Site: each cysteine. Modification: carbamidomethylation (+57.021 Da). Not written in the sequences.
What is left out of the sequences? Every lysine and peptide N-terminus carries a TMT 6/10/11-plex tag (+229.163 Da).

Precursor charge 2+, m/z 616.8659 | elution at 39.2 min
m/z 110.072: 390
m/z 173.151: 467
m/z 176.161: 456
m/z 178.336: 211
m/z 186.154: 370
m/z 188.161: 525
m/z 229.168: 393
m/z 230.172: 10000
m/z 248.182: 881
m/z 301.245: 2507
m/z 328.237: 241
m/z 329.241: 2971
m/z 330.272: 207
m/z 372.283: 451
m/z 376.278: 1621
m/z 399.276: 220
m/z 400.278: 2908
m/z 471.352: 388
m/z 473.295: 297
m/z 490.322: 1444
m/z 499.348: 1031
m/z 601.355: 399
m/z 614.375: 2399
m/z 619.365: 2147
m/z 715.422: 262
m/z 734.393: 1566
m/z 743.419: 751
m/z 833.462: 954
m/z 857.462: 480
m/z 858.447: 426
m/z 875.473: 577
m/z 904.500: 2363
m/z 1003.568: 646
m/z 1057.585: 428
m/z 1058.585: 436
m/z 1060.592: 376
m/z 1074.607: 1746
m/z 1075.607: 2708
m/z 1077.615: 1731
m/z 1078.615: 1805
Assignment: VAVDENK
Reliability: 0.99
Mods: only the fixed ones | Theoretical neutral mass: 1231.7178 Da | Precursor error: -0.4 ppm | Backbone bonds with an ion: 6 of 6 | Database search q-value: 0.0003 | Source protein: Augurin (ECRG4, Q9H1Z8) | Position in protein: 51-57 | Protein's organism: Homo sapiens | Observed mass: 1231.717 Da
Annotation:
mz,ion
230.172,intact tag
301.245,a1
329.241,b1
372.283,a2
376.278,y1
400.278,b2
471.352,a3
473.295,y2-NH3
490.322,y2
499.348,b3
601.355,y3-H2O
614.375,b4
619.365,y3
715.422,a5
734.393,y4
743.419,b5
833.462,y5
857.462,b6
904.500,y6

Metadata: The study covers Homo sapiens and Rattus norvegicus. The proteins underwent trypsin digestion. The mass spectrometer used was Orbitrap Fusion Lumos, with HCD as the fragmentation method.